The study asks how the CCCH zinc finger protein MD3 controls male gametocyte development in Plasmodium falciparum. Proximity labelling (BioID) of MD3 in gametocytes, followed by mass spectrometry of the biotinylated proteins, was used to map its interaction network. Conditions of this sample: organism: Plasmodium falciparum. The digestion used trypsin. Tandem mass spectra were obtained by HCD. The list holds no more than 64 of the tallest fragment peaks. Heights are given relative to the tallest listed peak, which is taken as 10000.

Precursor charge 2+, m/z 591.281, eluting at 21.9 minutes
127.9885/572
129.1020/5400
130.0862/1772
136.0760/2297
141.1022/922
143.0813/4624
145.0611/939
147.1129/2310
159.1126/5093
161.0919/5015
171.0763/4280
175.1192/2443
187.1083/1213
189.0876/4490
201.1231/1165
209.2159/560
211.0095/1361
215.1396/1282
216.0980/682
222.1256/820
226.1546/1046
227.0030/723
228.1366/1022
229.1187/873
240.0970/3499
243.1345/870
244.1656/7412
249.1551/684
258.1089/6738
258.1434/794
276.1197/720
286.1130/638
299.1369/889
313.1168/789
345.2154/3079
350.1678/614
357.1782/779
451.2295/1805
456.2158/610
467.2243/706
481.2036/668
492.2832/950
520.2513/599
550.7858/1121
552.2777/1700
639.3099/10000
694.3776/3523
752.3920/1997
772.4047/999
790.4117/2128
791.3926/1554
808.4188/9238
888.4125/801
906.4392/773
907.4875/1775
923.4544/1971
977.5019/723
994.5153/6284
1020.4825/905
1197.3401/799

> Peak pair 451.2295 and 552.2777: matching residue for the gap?
Here the gap is 101.0482, a match for threonine (T) with its residue mass of 101.0477.

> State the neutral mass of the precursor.
It is 1180.547 Da, since (m/z − 1.00728) × 2 gives that value.

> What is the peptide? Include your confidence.
- GSNNGISTFER	high, 99%

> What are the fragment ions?
639.3099: y5; 175.1192: y1; 752.3920: y6; 923.4544: y8; 451.2295: y3; 552.2777: y4; 145.0611: b2; 1020.4825: y9-NH3; 906.4392: y8-NH3